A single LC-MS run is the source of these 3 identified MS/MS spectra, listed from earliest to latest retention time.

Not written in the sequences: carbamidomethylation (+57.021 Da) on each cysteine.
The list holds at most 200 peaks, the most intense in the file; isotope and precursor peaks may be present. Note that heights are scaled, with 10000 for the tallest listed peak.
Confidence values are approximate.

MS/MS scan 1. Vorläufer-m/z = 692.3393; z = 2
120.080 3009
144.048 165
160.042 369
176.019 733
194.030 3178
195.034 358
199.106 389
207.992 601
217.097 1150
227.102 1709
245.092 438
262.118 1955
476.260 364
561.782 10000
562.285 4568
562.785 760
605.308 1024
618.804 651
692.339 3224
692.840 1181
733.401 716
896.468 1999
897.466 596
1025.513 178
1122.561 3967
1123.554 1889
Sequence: FNPEYKEMGLR - secure, 99%
Chemical formula: C62H94N16O18S
Calculated mass: 1382.6653 Da
Intensity explained: 85%
From protein: 3-oxoacyl-[acyl-carrier-protein] synthase 1 (fabB, Q88FC3)
Position in protein: 35-45
Organism: Pseudomonas putida
Peak identities: y4 (476.260); y5 (605.308); y6 (733.401); y7 (896.468); y8 (1025.513); y9 (1122.561); y9++ (561.782); y10++ (618.804); b2 (262.118); b2-NH3 (245.092); parent++ (692.339); internal-PE-CO (199.106); internal-PE (227.102); Imm-F (120.080); y9++ isotope (562.285); y9++ 2nd isotope (562.785); parent++ isotope (692.840); y7 isotope (897.466); y9 isotope (1123.554)

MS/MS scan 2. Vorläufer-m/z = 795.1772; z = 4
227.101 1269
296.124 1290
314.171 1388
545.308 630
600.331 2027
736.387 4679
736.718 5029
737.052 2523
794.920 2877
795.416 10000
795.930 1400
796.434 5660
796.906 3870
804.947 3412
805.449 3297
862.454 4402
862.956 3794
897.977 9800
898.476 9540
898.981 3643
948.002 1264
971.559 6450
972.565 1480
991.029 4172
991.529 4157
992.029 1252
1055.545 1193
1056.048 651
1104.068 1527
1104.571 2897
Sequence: AIEIKAPTFPESVADGTVATWHKKPGEAVK - probable, 90%
Chemical formula: C145H229N37O43
Calculated mass: 3176.6870 Da
Intensity explained: 74%
From protein: Dihydrolipoyllysine-residue succinyltransferase component of 2-oxoglutarate dehydrogenase complex (sucB, Q88FB0)
Position in protein: 2-31
Organism: Pseudomonas putida
Peak identities: y6 (600.331); y15++ (804.947); y16++ (862.454); y17++ (897.977); y19++ (991.029); y20++ (1055.545); y21++ (1104.068); y21+++ (736.387); b3 (314.171); b9 (971.559); internal-PE (227.101); y21+++ isotope (736.718); y21+++ 2nd isotope (737.052); y15++ isotope (805.449); y16++ isotope (862.956); y17++ isotope (898.476); y17++ 2nd isotope (898.981); b9 isotope (972.565); y19++ isotope (991.529); y19++ 2nd isotope (992.029); y20++ isotope (1056.048); y21++ isotope (1104.571)

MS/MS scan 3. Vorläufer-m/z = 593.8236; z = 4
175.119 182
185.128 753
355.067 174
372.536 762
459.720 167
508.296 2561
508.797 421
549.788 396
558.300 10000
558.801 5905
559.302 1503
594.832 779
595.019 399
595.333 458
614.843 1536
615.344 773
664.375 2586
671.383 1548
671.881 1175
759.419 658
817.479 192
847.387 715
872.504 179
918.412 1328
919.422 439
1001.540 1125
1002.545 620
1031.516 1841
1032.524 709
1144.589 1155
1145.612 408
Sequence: VRPESYDALLIPGGRAPEYLR - probable, 90%
Chemical formula: C107H170N30O31
Calculated mass: 2371.2648 Da
Intensity explained: 70%
From protein: ThiJ/PfpI family protein (PP_0893, Q88PF7)
Position in protein: 79-99
Organism: Pseudomonas putida
Peak identities: y1 (175.119); y10++ (558.300); y10+++ (372.536); y11++ (614.843); y12++ (671.383); b7 (847.387); b8++ (459.720); b9 (1031.516); b10 (1144.589); y10-NH3++ (549.788); internal-AL (185.128); y10++ isotope (558.801); y10++ 2nd isotope (559.302); y11++ isotope (615.344); y12++ isotope (671.881); b9 isotope (1032.524)

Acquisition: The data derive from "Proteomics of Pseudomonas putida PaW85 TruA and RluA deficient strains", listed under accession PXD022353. Origin (species): Pseudomonas putida KT2440. Sample details: strain: PaW85 (KT2440 isogenic); material: whole cells; genotype: rluA deletion; medium: M9 glucose + casamino acids; time: mid-log phase. enzyme=trypsin. Acquisition was done on LTQ Orbitrap XL.